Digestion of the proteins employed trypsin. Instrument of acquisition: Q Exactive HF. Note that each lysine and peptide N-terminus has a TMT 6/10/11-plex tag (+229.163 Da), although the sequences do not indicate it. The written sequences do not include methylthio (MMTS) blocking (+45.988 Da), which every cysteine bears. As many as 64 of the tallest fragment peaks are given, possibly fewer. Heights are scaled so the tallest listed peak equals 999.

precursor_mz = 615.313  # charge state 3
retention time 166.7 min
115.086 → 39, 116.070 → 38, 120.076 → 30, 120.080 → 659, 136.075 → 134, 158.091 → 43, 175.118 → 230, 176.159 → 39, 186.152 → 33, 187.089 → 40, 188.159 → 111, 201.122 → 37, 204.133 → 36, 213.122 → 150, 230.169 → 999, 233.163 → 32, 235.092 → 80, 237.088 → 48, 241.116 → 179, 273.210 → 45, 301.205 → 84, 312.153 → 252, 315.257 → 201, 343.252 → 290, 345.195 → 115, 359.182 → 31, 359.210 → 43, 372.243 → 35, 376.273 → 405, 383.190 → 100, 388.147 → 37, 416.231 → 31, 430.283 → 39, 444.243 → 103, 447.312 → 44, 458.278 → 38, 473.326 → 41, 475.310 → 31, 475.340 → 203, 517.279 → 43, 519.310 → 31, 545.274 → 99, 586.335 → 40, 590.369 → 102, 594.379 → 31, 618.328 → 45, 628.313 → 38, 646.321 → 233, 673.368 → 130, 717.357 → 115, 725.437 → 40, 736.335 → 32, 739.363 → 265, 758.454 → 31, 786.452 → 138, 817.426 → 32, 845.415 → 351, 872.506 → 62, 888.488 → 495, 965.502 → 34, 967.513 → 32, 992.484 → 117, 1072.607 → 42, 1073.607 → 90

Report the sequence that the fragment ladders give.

The precursor at m/z 615.313, charge 3+, has a neutral mass of 1842.917 Da.

Reading from the C-terminal end, the y series starts at water plus a proton (19.018):
y1 376.273: +357.255 = K(+229.16)
y2 475.340: +99.067 = V
y3 590.369: +115.029 = D
y4 739.363: +148.994 = C(+45.99)
Gap between the last y ion and the whole peptide (MH+): 1104.56 = unidentified residues

b ladder (N-terminus first), start = proton (1.007):
b1 359.210: +358.203 = E with the terminal +229.16
b2 416.231: +57.021 = G
b3 545.274: +129.043 = E
b4 646.321: +101.047 = T
b5 717.357: +71.036 = A
b6 845.415: +128.058 = Q
b7 992.484: +147.069 = F

The complement of y 739.363 lies 113.08 from b 992.484: L/I

The matched sequence, EGETAQFLCDVK, has a theoretical mass of 1842.926 Da. The steps do not tell L from I, so the letters chosen there are not shown by the ladders.

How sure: 0.99
Annotated peaks: {"F immonium": 120.080, "whole tag": 230.169, "b1+": 359.210, "y1+": 376.273, "b2+": 416.231, "y2+": 475.340, "a3+": 517.279, "b3+": 545.274, "y3+": 590.369, "a4+": 618.328, "b4-H2O+": 628.313, "b4+": 646.321, "b5+": 717.357, "y4+": 739.363, "a6+": 817.426, "b6+": 845.415, "b7+": 992.484}